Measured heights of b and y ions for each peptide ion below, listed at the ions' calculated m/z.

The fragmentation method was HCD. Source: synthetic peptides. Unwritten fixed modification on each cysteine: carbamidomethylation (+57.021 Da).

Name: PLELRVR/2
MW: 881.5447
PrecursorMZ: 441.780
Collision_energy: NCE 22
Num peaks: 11
175.1190 93 y(1)+
211.1441 49 b(2)+
272.1899 100 y(4)++
336.7112 11 y(5)++
340.1867 35 b(3)+
393.2532 34 y(6)++
543.3726 53 y(4)+
609.3719 31 b(5)+
672.4152 55 y(5)+
708.4403 60 b(6)+
785.4992 17 y(6)+

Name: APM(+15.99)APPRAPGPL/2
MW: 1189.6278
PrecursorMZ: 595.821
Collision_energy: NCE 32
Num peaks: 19
169.0972 6 b(2)+
229.1547 7 y(2)+
286.1761 1 y(3)+
316.1326 20 b(3)+
383.2289 6 y(4)+
387.1697 19 b(4)+
402.7400 14 y(8)++
454.2660 1 y(5)+
484.2224 1 b(5)+
511.7762 2 y(10)++
560.3026 45 y(11)++
610.3671 3 y(6)+
707.4199 14 y(7)+
737.3763 2 b(7)+
804.4727 100 y(8)+
808.4134 4 b(8)+
875.5098 42 y(9)+
962.4877 4 b(10)+
1022.5452 17 y(10)+

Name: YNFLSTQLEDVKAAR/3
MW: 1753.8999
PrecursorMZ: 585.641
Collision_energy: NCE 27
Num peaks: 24
175.1190 3 y(1)+
246.1561 1 y(2)+
272.6819 2 y(5)++
278.1135 50 b(2)+
317.1932 4 y(3)+
330.1954 2 y(6)++
394.7167 1 y(7)++
425.1819 18 b(3)+
445.2881 3 y(4)+
451.2587 4 y(8)++
515.2880 7 y(9)++
538.2660 2 b(4)+
544.3566 3 y(5)+
565.8118 21 y(10)++
609.3279 100 y(11)++
659.3835 5 y(6)+
665.8699 51 y(12)++
739.4041 64 y(13)++
788.4261 10 y(7)+
796.4255 15 y(14)++
901.5101 7 y(8)+
1029.5687 2 y(9)+
1130.6165 1 y(10)+
1217.6484 3 y(11)+

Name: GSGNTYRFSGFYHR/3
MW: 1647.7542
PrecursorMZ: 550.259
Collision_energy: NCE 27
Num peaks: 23
145.0608 19 b(2)+
175.1190 7 y(1)+
238.1242 3 y(3)++
311.6584 2 y(4)++
312.1779 4 y(2)+
316.1252 2 b(4)+
340.1692 4 y(5)++
383.6852 3 y(6)++
417.1729 2 b(5)+
475.2412 12 y(3)+
485.7225 1 b(9)++
535.2700 11 y(8)++
616.8016 35 y(9)++
622.3096 5 y(4)+
667.3254 46 y(10)++
679.3311 15 y(5)+
724.3469 30 y(11)++
736.3373 2 b(7)+
752.8577 100 y(12)++
766.3631 7 y(6)+
883.4057 2 b(8)+
913.4315 3 y(7)+
1027.4592 2 b(10)+

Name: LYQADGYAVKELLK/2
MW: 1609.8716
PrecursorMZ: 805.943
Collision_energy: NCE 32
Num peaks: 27
147.1128 33 y(1)+
260.1969 20 y(2)+
277.1547 42 b(2)+
373.2809 15 y(3)+
405.2133 46 b(3)+
476.2504 9 b(4)+
502.3235 19 y(4)+
510.8080 8 y(9)++
568.3215 5 y(10)++
591.2773 8 b(5)+
603.8401 6 y(11)++
619.8062 2 b(11)++
630.4185 38 y(5)+
667.8694 42 y(12)++
729.4869 23 y(6)+
749.4010 37 y(13)++
800.5240 46 y(7)+
811.3621 4 b(7)+
882.3992 8 b(8)+
981.4677 5 b(9)+
1020.6088 67 y(9)+
1135.6357 75 y(10)+
1206.6729 100 y(11)+
1238.6052 12 b(11)+
1334.7314 30 y(12)+
1351.6892 9 b(12)+
1464.7733 3 b(13)+

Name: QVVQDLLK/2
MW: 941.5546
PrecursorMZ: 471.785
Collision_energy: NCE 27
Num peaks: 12
147.1128 31 y(1)+
228.1343 21 b(2)+
260.1969 17 y(2)+
308.6869 5 y(5)++
327.2027 5 b(3)+
358.2211 34 y(6)++
373.2809 18 y(3)+
488.3079 42 y(4)+
616.3665 73 y(5)+
715.4349 100 y(6)+
796.4564 2 b(7)+
814.5033 9 y(7)+

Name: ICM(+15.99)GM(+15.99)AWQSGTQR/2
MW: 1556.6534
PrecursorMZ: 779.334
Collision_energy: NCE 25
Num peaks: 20
175.1190 20 y(1)+
274.1220 69 b(2)+
303.1775 17 y(2)+
404.2252 10 y(3)+
421.1574 22 b(3)+
461.2467 45 y(4)+
478.1789 7 b(4)+
548.2787 100 y(5)+
625.2142 30 b(5)+
642.7766 57 y(11)++
676.3373 99 y(6)+
696.2513 33 b(6)+
722.7919 80 y(12)++
862.4166 94 y(7)+
882.3307 32 b(7)+
933.4537 82 y(8)+
1010.3893 21 b(8)+
1080.4891 7 y(9)+
1137.5106 63 y(10)+
1284.5460 51 y(11)+

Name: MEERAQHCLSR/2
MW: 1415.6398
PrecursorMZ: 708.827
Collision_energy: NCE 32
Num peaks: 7
175.1190 20 y(1)+
514.2643 20 y(8)++
521.7133 7 b(8)++
578.2553 7 b(9)++
578.7856 100 y(9)++
672.3246 13 y(5)+
871.4203 13 y(7)+